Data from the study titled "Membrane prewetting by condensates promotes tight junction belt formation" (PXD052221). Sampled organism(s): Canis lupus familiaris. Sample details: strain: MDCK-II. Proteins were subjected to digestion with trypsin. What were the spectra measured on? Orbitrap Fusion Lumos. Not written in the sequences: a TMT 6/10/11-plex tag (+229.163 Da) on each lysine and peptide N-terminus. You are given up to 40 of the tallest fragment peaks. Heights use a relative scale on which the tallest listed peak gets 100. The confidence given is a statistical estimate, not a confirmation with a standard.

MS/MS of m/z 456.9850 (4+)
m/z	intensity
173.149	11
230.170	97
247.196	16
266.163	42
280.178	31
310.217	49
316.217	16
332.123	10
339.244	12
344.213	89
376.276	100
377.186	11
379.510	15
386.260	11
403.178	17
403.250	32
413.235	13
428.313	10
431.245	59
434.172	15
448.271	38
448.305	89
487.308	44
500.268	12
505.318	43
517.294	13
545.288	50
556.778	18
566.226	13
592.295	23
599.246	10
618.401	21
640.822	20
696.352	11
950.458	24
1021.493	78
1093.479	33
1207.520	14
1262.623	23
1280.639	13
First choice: NSNPALNDNLEK with a calcium ion in place of two protons (+37.947 Da); the site is not settled
Confidence: fairly confident
Precursor neutral mass: 1823.911 Da
Matched peaks:
376.276	y1 +K
505.318	y2 +E
618.401	y3 +L
556.778	y7(2+)
592.295	y8(2+) +A
1280.639	y9 +P
640.822	y9(2+)
344.213	b1 +N
431.245	b2 +S
545.288	b3 +N
1093.479	b8
1207.520	b9 +N
487.308	y2-18
1262.623	y9-18
413.235	b2-18
696.352	b5-17
316.217	a1
403.250	a2
517.294	a3
230.170	cleaved tag